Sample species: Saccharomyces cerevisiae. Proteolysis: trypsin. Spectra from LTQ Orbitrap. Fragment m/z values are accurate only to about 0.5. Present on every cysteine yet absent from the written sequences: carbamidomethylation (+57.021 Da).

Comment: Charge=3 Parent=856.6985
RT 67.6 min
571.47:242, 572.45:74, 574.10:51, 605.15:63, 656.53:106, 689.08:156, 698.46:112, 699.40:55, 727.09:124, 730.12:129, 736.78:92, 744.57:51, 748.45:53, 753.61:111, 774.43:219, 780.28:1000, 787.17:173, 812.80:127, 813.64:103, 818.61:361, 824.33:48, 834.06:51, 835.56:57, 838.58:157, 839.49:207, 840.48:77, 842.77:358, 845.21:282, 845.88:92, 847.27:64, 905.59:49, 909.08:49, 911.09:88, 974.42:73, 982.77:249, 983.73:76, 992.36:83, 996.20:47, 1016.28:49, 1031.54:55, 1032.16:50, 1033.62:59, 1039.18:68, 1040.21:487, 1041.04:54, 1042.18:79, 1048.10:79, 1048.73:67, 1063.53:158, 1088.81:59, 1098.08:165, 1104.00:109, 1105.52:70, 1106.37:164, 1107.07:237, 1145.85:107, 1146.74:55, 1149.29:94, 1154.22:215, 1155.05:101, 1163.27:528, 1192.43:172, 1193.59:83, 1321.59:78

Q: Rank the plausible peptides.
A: DDMKDFDENHEESNNYVEIPK
Estimated confidence: almost certain

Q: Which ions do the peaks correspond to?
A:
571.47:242 ?, 572.45:74 ?, 574.10:51 ?, 605.15:63 b5, 656.53:106 ?, 689.08:156 ?, 698.46:112 ?, 699.40:55 ?, 727.09:124 ?, 730.12:129 y12 2+, 736.78:92 ?, 744.57:51 ?, 748.45:53 y6, 753.61:111 b12 2+, 774.43:219 ?, 780.28:1000 y19 3+, 787.17:173 y13 2+, 812.80:127 ?, 813.64:103 ?, 818.61:361 y20 3+, 824.33:48 ?, 834.06:51 ?, 835.56:57 ?, 838.58:157 ?, 839.49:207 ?, 840.48:77 ?, 842.77:358 ?, 845.21:282 ?, 845.88:92 ?, 847.27:64 ?, 905.59:49 ?, 909.08:49 y15 2+, 911.09:88 b15 2+, 974.42:73 ?, 982.77:249 y16 2+, 983.73:76 ?, 992.36:83 b16 2+, 996.20:47 ?, 1016.28:49 ?, 1031.54:55 ?, 1032.16:50 ?, 1033.62:59 ?, 1039.18:68 ?, 1040.21:487 y17 2+, 1041.04:54 ?, 1042.18:79 b17 2+, 1048.10:79 ?, 1048.73:67 ?, 1063.53:158 y9, 1088.81:59 ?, 1098.08:165 ?, 1104.00:109 y18 2+, 1105.52:70 ?, 1106.37:164 b18 2+, 1107.07:237 ?, 1145.85:107 ?, 1146.74:55 ?, 1149.29:94 ?, 1154.22:215 ?, 1155.05:101 ?, 1163.27:528 b19 2+, 1192.43:172 y10, 1193.59:83 y10 iso1, 1321.59:78 y11

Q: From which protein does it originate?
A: Low-affinity glucose transporter HXT4 (HXT4, P32467), residues 42 to 62.

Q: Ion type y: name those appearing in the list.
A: y6, y9, y10, y11, y12, y13, y15, y16, y17, y18, y19 and y20.